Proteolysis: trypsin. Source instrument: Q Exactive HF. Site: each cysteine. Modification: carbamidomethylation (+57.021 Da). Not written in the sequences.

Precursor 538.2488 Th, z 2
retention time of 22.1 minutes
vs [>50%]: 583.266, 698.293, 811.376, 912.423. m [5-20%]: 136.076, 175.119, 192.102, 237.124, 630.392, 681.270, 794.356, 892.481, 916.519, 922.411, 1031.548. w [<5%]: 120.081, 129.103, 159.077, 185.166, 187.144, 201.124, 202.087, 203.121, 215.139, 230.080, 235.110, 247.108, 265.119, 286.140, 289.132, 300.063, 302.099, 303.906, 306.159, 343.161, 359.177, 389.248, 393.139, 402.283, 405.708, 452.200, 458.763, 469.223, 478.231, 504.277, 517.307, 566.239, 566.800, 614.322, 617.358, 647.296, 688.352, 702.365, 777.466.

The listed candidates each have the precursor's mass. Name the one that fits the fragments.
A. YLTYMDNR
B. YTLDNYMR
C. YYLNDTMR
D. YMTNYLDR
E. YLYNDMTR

B; YTLDNYMR.

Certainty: very high
Identified fragments: [(811.376, "y6"), (698.293, "y5"), (912.423, "y7"), (583.266, "y4"), (136.076, "immonium Y"), (237.124, "a2"), (681.270, "y5-NH3"), (794.356, "y6-NH3"), (175.119, "y1"), (566.239, "y4-NH3"), (247.108, "b2-H2O"), (393.139, "internal DNY"), (289.132, "y2-NH3"), (469.223, "y3"), (187.144, "internal TL-CO"), (265.119, "b2"), (452.200, "y3-NH3"), (343.161, "internal LDN"), (306.159, "y2"), (215.139, "internal TL")]